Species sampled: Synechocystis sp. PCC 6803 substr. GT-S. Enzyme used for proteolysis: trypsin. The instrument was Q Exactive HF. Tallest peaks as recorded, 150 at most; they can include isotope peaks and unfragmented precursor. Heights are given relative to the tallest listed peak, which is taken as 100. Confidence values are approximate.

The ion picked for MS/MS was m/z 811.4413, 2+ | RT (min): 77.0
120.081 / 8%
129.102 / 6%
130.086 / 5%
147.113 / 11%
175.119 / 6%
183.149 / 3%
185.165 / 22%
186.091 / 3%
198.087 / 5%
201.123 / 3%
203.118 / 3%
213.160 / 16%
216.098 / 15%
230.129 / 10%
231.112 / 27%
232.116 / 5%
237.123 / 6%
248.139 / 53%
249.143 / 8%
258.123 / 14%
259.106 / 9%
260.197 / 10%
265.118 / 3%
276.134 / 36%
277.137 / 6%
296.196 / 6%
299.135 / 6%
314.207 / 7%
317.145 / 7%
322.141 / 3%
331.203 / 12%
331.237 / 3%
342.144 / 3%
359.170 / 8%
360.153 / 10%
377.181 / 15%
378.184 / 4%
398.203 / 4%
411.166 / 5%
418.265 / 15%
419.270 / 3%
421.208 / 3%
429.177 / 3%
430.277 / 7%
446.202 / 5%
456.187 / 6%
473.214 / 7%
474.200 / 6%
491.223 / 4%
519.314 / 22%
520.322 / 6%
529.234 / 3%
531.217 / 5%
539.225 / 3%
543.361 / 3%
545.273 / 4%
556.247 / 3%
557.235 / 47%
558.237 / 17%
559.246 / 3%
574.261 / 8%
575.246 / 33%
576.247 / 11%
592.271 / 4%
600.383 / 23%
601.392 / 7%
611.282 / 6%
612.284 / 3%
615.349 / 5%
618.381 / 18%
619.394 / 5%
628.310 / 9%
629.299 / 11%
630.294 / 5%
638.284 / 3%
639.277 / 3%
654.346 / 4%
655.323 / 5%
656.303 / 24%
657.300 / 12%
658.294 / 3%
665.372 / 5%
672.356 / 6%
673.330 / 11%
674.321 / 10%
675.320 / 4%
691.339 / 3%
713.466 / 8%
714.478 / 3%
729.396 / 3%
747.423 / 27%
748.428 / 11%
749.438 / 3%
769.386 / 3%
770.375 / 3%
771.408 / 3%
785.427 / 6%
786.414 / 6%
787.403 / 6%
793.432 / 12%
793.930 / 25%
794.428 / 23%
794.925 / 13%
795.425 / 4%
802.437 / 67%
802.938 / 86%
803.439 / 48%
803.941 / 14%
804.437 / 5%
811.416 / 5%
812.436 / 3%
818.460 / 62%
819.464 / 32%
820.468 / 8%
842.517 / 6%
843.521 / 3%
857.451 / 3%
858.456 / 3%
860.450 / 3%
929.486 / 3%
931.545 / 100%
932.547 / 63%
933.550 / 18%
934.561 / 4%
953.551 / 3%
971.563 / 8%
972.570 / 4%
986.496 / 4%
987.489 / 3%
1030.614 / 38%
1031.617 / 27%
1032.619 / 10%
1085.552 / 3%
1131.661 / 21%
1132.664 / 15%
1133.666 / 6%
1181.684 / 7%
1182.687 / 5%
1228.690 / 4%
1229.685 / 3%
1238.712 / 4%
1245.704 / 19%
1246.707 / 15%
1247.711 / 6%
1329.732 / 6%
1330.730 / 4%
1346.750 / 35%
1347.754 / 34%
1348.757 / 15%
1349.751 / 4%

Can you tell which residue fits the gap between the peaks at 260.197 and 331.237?
A residue mass of 71.037, that of alanine (A), matches the observed gap of 71.040.

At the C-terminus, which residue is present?
Lysine, K.

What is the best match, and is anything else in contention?
QFTNTVLAEVTSALK - very strong

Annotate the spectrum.
m/z 931.545: y9
m/z 802.938: prec-H2O^2+ iso1
m/z 802.437: prec-H2O^2+
m/z 932.547: y9 iso1
m/z 818.460: y8
m/z 248.139: a2
m/z 803.439: prec-H2O^2+ iso2
m/z 1030.614: y10
m/z 276.134: b2
m/z 1346.750: y13
m/z 1347.754: y13 iso1
m/z 575.246: b5-NH3
m/z 819.464: y8 iso1
m/z 747.423: y7
m/z 1031.617: y10 iso1
m/z 519.314: y5
m/z 185.165: int. VL-CO
m/z 1131.661: y11
m/z 1245.704: y12
m/z 933.550: y9 iso2
m/z 618.381: y6
m/z 213.160: int. VL
m/z 377.181: b3
m/z 1246.707: y12 iso1
m/z 418.265: y4
m/z 1132.664: y11 iso1
m/z 1348.757: y13 iso2
m/z 216.098: int. TN
m/z 803.941: prec-H2O^2+ iso3
m/z 258.123: b2-H2O
m/z 576.247: b5-NH3 iso1
m/z 748.428: y7 iso1
m/z 673.330: b6-H2O
m/z 147.113: y1
m/z 1032.619: y10 iso2
m/z 360.153: b3-NH3
m/z 260.197: y2
m/z 259.106: b2-NH3
m/z 359.170: b3-H2O
m/z 820.468: y8 iso2
m/z 249.143: a2 iso1
m/z 574.261: b5-H2O
m/z 120.081: imm. F
m/z 314.207: y3-NH3
m/z 473.214: b4-H2O
m/z 317.145: int. TNT
m/z 277.137: b2 iso1
m/z 299.135: int. TNT-H2O
m/z 129.102: y1-H2O
m/z 786.414: b7-H2O
m/z 520.322: y5 iso1
m/z 1247.711: y12 iso2
m/z 787.403: b7-NH3
m/z 1329.732: y13-NH3
m/z 474.200: b4-NH3
m/z 1133.666: y11 iso2
m/z 665.372: y13-NH3^2+
m/z 130.086: y1-NH3
m/z 198.087: int. TN-H2O
m/z 378.184: b3 iso1
m/z 986.496: b9-H2O
m/z 491.223: b4
m/z 1330.730: y13-NH3 iso1
m/z 1349.751: y13 iso3
m/z 934.561: y9 iso3
m/z 592.271: b5
m/z 331.237: y3
m/z 691.339: b6
m/z 201.123: int. TV
m/z 419.270: y4 iso1
m/z 858.456: b8-H2O iso1
m/z 1085.552: b10-H2O
m/z 857.451: b8-H2O

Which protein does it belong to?
ATP synthase subunit delta (atpH, P27180), residues 107 to 121.

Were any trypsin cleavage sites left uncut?
No missed sites.

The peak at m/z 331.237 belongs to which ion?
Ion: y3. m/z: 331.237. Corresponds to the last 3 residues (ALK), charge 1+.

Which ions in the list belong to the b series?
b2, b3, b4, b5 and b6.